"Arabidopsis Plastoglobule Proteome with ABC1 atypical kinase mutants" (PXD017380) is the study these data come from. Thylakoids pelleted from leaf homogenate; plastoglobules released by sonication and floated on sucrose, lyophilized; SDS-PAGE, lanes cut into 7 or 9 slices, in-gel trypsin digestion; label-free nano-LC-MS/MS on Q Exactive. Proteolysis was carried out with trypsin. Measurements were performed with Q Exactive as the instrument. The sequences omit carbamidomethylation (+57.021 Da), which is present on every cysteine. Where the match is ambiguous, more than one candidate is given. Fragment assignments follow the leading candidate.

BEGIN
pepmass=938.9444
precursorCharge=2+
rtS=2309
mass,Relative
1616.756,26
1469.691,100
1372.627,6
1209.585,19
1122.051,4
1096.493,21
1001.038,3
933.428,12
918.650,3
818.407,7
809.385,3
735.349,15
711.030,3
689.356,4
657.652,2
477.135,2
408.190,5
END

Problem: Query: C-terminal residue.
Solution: Arginine, written R.

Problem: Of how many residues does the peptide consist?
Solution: 15 residues in total.

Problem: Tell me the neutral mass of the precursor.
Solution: That works out to 1875.874 Da: (m/z − 1.00728) × 2.

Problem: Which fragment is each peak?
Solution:
689.356 → y6
818.407 → y7 +E
933.428 → y8 +D
1096.493 → y9 +Y
1209.585 → y10 +L
1372.627 → y11 +Y
1469.691 → y12 +P
735.349 → y12++
1616.756 → y13 +F
408.190 → b3 +YPF

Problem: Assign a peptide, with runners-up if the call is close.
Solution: YPFPYLYDESQEVAR [firm]

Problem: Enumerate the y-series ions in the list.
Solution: y6, y7, y8, y9, y10, y11, y12 and y13.

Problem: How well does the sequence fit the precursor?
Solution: Against the calculated m/z of 938.9412, the error is +3.4 ppm.

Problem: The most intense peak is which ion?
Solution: The ion y12 accounts for m/z 1469.691: the last 12 residues (PYLYDESQEVAR), charge 1+.

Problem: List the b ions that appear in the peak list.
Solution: b3.